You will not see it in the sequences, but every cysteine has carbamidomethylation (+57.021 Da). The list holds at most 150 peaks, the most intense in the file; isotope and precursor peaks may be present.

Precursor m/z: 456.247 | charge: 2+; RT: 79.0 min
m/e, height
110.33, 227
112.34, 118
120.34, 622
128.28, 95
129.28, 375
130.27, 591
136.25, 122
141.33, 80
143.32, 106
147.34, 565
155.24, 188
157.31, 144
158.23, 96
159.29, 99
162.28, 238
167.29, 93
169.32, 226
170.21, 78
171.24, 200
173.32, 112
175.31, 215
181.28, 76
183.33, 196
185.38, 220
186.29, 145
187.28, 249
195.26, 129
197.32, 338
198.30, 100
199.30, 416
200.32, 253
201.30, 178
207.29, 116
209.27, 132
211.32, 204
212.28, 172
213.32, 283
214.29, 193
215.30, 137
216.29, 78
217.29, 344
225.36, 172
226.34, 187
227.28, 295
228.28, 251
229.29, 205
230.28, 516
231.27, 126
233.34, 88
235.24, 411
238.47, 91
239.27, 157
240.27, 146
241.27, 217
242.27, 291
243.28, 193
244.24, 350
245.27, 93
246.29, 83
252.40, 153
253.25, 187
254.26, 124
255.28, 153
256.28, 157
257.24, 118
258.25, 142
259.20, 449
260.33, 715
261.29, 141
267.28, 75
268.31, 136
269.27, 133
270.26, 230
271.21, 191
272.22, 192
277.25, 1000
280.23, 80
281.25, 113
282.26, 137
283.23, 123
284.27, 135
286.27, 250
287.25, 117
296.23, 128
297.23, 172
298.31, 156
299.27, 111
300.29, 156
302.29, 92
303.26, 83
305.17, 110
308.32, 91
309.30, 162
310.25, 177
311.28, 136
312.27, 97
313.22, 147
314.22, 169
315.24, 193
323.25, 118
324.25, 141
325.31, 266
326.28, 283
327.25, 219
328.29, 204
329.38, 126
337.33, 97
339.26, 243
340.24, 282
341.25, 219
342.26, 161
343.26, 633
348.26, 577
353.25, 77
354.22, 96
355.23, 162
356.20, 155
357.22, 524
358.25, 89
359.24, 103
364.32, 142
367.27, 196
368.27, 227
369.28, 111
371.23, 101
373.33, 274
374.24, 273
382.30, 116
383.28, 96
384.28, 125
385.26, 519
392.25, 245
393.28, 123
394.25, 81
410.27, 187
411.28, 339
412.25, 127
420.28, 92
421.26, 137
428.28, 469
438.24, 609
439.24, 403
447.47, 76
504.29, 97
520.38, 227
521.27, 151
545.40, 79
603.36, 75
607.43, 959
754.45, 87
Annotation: y1 (147.34); y2 (260.33); y4 (520.38); b2 (277.25); b3 (392.25); y1-H2O (129.28); b2-H2O (259.20); a3 (364.32); precursor-H2O 2+ (447.47); imm. F (120.34); imm. Y (136.25)
Proposed peptide: (+42.01)-AYDIFLK, probability 55%

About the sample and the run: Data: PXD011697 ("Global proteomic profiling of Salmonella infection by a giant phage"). Sample: Salmonella phage SPN3US. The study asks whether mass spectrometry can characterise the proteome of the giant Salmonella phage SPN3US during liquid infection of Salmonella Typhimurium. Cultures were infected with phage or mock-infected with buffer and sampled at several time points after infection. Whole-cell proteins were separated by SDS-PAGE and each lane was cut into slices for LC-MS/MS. Experimental condition: material: cells; medium: M9CA medium with glucose. Proteolysis was carried out with trypsin. Data acquired on Orbitrap Fusion Lumos. Fragment m/z values are accurate only to about 0.5.